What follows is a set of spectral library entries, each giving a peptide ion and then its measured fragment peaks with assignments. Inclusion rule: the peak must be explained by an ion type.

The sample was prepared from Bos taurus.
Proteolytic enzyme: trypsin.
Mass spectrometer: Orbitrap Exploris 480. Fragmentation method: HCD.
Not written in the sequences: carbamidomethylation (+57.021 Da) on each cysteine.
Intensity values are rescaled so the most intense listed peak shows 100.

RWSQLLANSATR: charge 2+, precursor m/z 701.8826
112.087 (7) <imm. R-17>
157.108 (12) <y1-18>
158.092 (8) <y1-17>
159.091 (9) <imm. W>
175.119 (53) <y1>
259.139 (7) <y2-17>
355.233 (25) <internal-QLL>
528.783 (5) <b9^2>
619.316 (5) <y6>
671.363 (8) <b5>
692.869 (25) <precursor-18^2>
693.368 (100) <precursor-17^2>
732.401 (8) <y7>
784.443 (10) <b6>
855.484 (7) <b7>
969.528 (7) <b8>
1060.573 (12) <y10>
1200.651 (6) <a11>
1228.644 (7) <b11>
1246.656 (22) <y11>
Confidence in the match: firm, 99%

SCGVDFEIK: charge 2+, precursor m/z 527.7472
120.081 (18) <imm. F>
129.102 (26) <y1-18>
130.086 (17) <y1-17>
133.043 (14) <imm. C(cam)>
147.113 (31) <y1>
157.097 (6) <internal-GV>
190.064 (2) <internal-CG-28>
218.059 (8) <internal-CG>
220.075 (27) <a2>
235.107 (13) <internal-DF-28>
242.186 (5) <y2-18>
248.070 (38) <b2>
249.123 (3) <internal-FE-28>
260.197 (44) <y2>
263.102 (17) <internal-DF>
272.124 (21) <internal-GVD>
277.118 (14) <internal-FE>
305.091 (17) <b3>
317.128 (6) <internal-CGV>
362.171 (2) <internal-VDF>
371.229 (13) <y3-18>
389.239 (8) <y3>
392.145 (29) <internal-DFE>
419.192 (9) <internal-GVDF>
432.154 (3) <internal-CGVD>
475.223 (2) <y8-18^2>
484.231 (7) <y8^2>
491.216 (6) <internal-VDFE>
501.178 (2) <b5-18>
505.229 (3) <internal-DFEI>
536.308 (26) <y4>
633.325 (5) <y5-18>
651.335 (40) <y5>
750.404 (16) <y6>
789.416 (3) <y7-18>
807.424 (100) <y7>
967.455 (4) <y8>
Confidence in the match: firm, 99%